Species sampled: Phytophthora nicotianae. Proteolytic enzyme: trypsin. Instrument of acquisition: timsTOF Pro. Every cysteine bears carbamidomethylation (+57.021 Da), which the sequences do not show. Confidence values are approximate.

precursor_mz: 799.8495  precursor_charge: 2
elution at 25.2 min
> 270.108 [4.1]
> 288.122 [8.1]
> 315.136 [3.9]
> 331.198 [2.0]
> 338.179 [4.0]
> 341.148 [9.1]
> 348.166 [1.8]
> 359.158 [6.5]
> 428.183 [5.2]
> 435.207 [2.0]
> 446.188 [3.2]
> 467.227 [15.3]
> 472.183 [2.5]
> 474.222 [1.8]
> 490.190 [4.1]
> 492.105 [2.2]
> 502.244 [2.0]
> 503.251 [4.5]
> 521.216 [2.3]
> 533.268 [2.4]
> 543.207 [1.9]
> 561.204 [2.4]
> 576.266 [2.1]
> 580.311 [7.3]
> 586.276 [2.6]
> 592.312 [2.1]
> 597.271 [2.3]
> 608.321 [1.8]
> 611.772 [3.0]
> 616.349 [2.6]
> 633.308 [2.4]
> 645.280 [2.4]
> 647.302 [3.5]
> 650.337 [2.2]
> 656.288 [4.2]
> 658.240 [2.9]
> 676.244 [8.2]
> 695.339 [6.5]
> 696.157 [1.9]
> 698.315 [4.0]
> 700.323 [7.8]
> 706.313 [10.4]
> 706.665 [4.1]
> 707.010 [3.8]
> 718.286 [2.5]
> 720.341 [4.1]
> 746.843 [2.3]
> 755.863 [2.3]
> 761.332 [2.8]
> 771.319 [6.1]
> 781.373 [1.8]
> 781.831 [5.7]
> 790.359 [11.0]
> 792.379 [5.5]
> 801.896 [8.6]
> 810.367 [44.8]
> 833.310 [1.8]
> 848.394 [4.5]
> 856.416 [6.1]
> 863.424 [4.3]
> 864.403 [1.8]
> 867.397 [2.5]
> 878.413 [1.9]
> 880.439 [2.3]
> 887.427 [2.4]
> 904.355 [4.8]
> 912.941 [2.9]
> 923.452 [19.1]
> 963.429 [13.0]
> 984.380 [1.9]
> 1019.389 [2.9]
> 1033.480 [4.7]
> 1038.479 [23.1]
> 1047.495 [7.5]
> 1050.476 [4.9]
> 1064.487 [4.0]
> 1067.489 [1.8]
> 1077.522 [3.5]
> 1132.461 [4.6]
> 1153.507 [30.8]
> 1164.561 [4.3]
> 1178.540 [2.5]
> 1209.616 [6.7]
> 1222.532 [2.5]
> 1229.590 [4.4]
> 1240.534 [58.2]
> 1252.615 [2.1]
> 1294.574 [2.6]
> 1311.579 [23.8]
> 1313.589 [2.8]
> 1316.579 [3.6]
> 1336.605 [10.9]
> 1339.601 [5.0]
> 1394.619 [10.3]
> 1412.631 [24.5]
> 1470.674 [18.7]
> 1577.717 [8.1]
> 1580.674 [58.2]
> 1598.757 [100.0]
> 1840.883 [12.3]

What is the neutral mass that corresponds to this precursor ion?
Result 1597.684 Da; calc: (m/z − 1.00728) × 2.

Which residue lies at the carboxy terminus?
Arginine (R)

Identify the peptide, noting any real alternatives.
DATASDDIDDIEYR
Est. probability: 99%

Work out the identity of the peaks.
b3-H2O at 270.108, b3 at 288.122, y2 at 338.179, b4-H2O at 341.148, b4 at 359.158, b5-H2O at 428.183, b5 at 446.188, y3 at 467.227, b6-H2O at 543.207, y4 at 580.311, y10-H2O 2+ at 611.772, y11 2+ at 656.288, b7-H2O at 658.240, b7 at 676.244, y5 at 695.339, b8-H2O at 771.319, y6 at 810.367, b9 at 904.355, y7 at 923.452, b10 at 1019.389, y8 at 1038.479, b11 at 1132.461, y9 at 1153.507, y10-H2O at 1222.532, y10 at 1240.534, y11 at 1311.579, y12-H2O at 1394.619, y12 at 1412.631

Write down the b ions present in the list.
b3, b4, b5, b7, b9, b10 and b11.